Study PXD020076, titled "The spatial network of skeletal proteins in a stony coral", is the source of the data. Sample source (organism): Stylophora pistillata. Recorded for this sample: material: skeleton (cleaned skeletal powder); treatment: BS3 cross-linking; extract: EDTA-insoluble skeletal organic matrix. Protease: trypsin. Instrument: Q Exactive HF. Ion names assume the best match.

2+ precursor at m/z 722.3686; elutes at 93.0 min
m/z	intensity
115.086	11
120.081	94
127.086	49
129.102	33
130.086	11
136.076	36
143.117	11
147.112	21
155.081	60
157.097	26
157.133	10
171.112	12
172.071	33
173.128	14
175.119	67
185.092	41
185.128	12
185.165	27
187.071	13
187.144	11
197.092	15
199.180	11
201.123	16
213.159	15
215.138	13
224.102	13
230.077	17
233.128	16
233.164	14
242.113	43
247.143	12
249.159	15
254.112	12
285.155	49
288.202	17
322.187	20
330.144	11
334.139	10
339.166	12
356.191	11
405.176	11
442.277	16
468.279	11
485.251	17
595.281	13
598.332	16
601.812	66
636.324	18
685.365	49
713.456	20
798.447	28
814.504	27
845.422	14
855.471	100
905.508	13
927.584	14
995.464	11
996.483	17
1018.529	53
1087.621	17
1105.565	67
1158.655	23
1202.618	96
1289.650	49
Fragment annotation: 175.119 y1 +R, 322.187 y2 +F, 485.251 y3 +Y, 598.332 y4 +L, 685.365 y5 +S, 798.447 y6 +L, 855.471 y7 +G, 1018.529 y8 +Y, 1105.565 y9 +S, 1202.618 y10 +P, 601.812 y10^2, 1289.650 y11 +S, 155.081 b2 +GP, 242.113 b3 +S, 339.166 b4 +P, 636.324 y11-H2O^2, 224.102 b3-H2O, 127.086 a2, 143.117 GL-CO internal, 157.097 PS-CO internal, 171.112 GL internal, 173.128 LS-CO internal, 185.092 PS internal, 201.123 LS internal, 405.176 PSYG internal, 120.081 imm(F), 136.076 imm(Y)
Putative IDs:
1. GPSPSYGLSLYFR (prob. 99%)
Formula: C68H98N16O19
Precursor mass error: +2.2 ppm
Intensity explained: 64%
Cleavages seen: 11 of 12
Protein match: Uncharacterized protein (AWC38_SpisGene9480, A0A2B4S7H3)
Measured neutral mass: 1442.723 Da
Residues the ladder does not order: G1-P2